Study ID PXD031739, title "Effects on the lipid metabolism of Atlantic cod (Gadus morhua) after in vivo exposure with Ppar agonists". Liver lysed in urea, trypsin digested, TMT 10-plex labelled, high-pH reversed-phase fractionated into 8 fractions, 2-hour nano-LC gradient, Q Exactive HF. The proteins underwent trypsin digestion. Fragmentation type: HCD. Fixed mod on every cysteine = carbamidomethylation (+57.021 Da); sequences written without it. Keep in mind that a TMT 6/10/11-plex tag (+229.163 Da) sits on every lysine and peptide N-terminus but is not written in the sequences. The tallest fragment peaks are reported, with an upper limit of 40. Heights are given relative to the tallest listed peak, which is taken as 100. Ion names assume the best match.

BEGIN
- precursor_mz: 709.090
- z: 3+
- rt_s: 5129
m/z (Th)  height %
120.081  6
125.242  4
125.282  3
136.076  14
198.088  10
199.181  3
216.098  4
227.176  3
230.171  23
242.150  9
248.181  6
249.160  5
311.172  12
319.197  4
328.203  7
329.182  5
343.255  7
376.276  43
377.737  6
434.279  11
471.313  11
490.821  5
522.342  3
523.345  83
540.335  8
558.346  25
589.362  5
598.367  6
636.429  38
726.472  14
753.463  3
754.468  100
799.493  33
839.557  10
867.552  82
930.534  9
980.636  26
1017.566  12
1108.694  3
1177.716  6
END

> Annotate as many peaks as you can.
376.28 y1 +K, 523.35 y2 +F, 636.43 y3 +I, 799.49 y4 +Y, 930.53 y5 +M, 1017.57 y6 +S, 343.26 b1 +L, 471.31 b2 +Q, 558.35 b3 +S, 754.47 b5 +PV, 867.55 b6 +I, 980.64 b7 +L, 1108.69 b8 +Q, 540.34 b3-H2O, 1177.72 b9-H2O, 726.47 a5, 839.56 a6, 198.09 internal QS-H2O, 199.18 internal IL-CO, 216.10 internal QS, 227.18 internal IL, 242.15 internal LQ, 311.17 internal LQS-H2O, 329.18 internal LQS, 120.08 Imm-F, 136.08 Imm-Y, 230.17 intact tag

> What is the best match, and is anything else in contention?
LQSPVILQSMYIFK
Certainty: 99%

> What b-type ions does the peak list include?
b1, b2, b3, b5, b6, b7 and b8.

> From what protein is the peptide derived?
Phytanoyl-CoA dioxygenase domain-containing protein 1 (PHYHD1, A0A8C5CRI0), residues 139 to 152.

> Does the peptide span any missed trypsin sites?
Zero.

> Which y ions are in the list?
y1, y2, y3, y4, y5 and y6.